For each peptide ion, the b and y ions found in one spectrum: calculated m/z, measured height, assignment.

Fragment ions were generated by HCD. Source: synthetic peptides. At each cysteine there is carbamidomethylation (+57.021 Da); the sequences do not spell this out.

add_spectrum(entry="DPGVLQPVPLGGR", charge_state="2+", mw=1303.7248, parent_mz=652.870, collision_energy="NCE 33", ms2=[(175.119, 100, "y1"), (213.087, 14, "b2"), (232.140, 4, "y2"), (270.108, 12, "b3"), (289.162, 5, "y3"), (369.177, 5, "b4"), (482.261, 7, "b5"), (499.299, 4, "y5"), (610.320, 2, "b6"), (695.420, 17, "y7"), (806.441, 3, "b8"), (823.478, 4, "y8"), (936.562, 15, "y9")])

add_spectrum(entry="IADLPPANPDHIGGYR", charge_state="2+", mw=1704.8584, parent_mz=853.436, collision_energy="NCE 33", ms2=[(175.119, 5, "y1"), (185.128, 6, "b2"), (300.155, 48, "b3"), (413.239, 2, "b4"), (452.225, 5, "y4"), (514.749, 3, "y9++"), (565.309, 3, "y5"), (598.794, 16, "y11++"), (647.320, 100, "y12++"), (702.368, 22, "y6"), (703.862, 2, "y13++"), (792.425, 2, "b8"), (914.448, 22, "y8"), (1028.491, 6, "y9"), (1099.528, 6, "y10"), (1196.581, 38, "y11"), (1293.633, 50, "y12")])

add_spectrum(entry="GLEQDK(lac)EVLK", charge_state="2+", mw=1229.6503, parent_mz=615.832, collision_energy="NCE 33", ms2=[(147.113, 100, "y1"), (171.113, 41, "b2"), (260.197, 32, "y2"), (359.265, 13, "y3"), (488.308, 17, "y4"), (688.424, 27, "y5"), (803.451, 48, "y6"), (931.509, 33, "y7"), (1060.552, 38, "y8"), (1084.552, 11, "b9")])

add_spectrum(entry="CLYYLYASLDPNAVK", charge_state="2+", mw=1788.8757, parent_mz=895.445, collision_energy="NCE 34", ms2=[(147.113, 26, "y1"), (274.122, 100, "b2"), (317.218, 11, "y3"), (437.185, 70, "b3"), (528.314, 80, "y5"), (600.249, 9, "b4"), (643.341, 19, "y6"), (843.457, 10, "y8"), (914.494, 14, "y9"), (1077.557, 12, "y10")])

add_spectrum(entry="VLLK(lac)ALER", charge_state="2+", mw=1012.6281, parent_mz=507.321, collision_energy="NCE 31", ms2=[(175.119, 18, "y1"), (213.160, 58, "b2"), (304.162, 9, "y2"), (326.244, 5, "b3"), (344.703, 6, "y5++"), (401.245, 29, "y6++"), (417.246, 13, "y3"), (420.265, 1, "b7++"), (457.787, 7, "y7++"), (488.283, 60, "y4"), (526.360, 1, "b4"), (597.397, 1, "b5"), (688.399, 60, "y5"), (710.481, 1, "b6"), (801.483, 100, "y6"), (839.524, 1, "b7"), (914.567, 18, "y7")])